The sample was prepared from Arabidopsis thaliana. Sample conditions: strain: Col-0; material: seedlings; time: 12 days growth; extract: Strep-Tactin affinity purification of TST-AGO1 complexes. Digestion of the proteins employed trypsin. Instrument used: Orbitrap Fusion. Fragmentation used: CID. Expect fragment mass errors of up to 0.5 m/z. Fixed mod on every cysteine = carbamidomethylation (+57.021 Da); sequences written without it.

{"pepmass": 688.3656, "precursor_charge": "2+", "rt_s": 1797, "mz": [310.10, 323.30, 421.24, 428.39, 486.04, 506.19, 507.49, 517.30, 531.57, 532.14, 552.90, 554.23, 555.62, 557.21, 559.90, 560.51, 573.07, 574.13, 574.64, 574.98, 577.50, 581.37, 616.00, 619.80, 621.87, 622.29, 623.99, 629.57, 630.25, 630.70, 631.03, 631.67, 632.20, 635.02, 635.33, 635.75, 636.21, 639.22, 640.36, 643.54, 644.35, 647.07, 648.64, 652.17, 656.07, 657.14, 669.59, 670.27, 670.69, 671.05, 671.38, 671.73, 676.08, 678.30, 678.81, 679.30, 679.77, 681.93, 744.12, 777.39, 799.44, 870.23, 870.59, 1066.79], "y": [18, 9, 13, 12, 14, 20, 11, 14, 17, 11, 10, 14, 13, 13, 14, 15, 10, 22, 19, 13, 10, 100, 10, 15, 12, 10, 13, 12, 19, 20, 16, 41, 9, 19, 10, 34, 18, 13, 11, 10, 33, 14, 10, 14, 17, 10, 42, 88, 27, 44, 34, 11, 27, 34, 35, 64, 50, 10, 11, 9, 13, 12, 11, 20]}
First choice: VDVNGDKAAPVYK - confident
Elemental formula: C61H98N16O20
Cleavages seen: 4 of 12
Observed mass: 1374.717 Da
Order taken from the database: V1-D2, V3-A8, P10-V11, Y12-K13
What each peak is: y_2 (310.10) | y_4 (506.19) | y_11++ (581.37) | precursor-H2O++ (679.30) | b_8 (799.44) | b_9 (870.23)